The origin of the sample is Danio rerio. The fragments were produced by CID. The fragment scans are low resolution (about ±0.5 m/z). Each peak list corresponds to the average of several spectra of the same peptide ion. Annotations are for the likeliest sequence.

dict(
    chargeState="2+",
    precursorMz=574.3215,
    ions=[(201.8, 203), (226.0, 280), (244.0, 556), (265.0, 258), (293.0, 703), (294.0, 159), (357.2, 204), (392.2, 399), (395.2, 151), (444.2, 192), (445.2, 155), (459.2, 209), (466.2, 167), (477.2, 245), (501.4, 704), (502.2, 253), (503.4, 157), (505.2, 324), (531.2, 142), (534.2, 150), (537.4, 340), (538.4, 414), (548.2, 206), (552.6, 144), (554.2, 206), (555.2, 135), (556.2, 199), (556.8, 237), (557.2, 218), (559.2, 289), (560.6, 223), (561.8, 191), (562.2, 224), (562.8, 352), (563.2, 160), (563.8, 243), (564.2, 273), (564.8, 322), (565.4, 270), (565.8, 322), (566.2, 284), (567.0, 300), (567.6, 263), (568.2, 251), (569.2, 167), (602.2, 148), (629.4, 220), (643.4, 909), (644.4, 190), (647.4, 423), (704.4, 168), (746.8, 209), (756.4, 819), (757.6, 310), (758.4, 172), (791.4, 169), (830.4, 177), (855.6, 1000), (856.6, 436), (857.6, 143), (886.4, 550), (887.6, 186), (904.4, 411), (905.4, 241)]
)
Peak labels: 244.0 is y2, 265.0 is a2, 293.0 is b2, 357.2 is y3, 392.2 is b3, 444.2 is y4, 477.2 is a4, 501.4 is y5, 502.2 is y5 iso1, 505.2 is b4, 629.4 is b6-H2O, 643.4 is y7, 644.4 is y7 iso1, 647.4 is b6, 704.4 is b7, 756.4 is y8, 757.6 is y8 iso1, 791.4 is b8, 855.6 is y9, 856.6 is y9 iso1, 886.4 is b9-H2O, 887.6 is b9-H2O iso1, 904.4 is b9, 905.4 is b9 iso1
ID: YEVLAAGSIPK
Estimated probability: 0.99
PTMs: none | Formula: C53H86N12O16 | Calculated monoisotopic mass: 1146.6285 Da | Backbone bonds with an ion: 7 of 10 | Residues whose order the peaks leave open: Y1-E2, P10-K11